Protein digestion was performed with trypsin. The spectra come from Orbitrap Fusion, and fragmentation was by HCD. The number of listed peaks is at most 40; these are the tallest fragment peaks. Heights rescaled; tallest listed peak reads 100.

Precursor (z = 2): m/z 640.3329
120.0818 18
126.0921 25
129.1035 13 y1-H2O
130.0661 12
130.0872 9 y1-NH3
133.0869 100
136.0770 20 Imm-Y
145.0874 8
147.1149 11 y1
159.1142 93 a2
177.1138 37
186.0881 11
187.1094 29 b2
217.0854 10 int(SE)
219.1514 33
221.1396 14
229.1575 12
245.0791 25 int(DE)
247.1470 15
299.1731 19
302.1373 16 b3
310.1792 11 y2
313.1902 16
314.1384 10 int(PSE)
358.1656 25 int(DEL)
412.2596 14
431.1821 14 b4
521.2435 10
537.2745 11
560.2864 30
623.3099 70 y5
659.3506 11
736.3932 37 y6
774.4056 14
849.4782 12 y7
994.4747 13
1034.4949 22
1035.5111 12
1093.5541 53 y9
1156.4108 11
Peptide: SVDELLPSEYK (near certain)
Mods: none
Monoisotopic mass: 1278.6343 Da
Intensity explained: 49%
Cleavages seen: 7 of 10
Neutral mass: 1278.651 Da